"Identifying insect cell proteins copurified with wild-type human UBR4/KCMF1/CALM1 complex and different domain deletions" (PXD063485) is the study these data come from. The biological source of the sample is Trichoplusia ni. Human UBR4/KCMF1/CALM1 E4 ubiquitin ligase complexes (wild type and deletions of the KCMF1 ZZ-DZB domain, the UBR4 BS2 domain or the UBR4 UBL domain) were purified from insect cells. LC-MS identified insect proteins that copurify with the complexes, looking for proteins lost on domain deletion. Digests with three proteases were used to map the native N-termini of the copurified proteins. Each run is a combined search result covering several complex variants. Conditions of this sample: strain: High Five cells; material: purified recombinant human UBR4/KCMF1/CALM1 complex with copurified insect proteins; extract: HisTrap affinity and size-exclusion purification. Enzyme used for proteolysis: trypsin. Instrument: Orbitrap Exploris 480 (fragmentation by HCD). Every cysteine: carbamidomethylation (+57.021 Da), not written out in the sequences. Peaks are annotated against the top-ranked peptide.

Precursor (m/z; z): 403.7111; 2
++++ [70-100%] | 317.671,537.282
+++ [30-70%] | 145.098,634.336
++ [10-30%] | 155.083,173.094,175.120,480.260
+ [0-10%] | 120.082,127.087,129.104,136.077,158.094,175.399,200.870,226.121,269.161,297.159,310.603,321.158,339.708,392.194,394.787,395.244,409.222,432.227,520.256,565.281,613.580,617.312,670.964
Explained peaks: Imm-Y at 136.077; a(2) at 145.098; b(2)-H2O at 155.083; y(1)-NH3 at 158.094; b(2) at 173.094; y(1) at 175.120; int. APG at 226.121; int. APGA at 297.159; y(6)++ at 317.671; y(2)-NH3 at 321.158; y(3)-NH3 at 392.194; y(3) at 409.222; y(4) at 480.260; y(5)-NH3 at 520.256; y(5) at 537.282; y(6)-NH3 at 617.312; y(6) at 634.336
Proposed sequence: TAPGAAYR
Probability correct: 99%
Molecular formula: C35H55N11O11 | Intensity explained: 92% | Backbone bonds with an ion: 5 of 7 | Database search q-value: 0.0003 | Protein: RNA helicase (LOC113501367, A0A7E5WDN9) | Organism: Trichoplusia ni | Observed mass: 805.408 Da | Order taken from the database: T1-A2, A6-Y7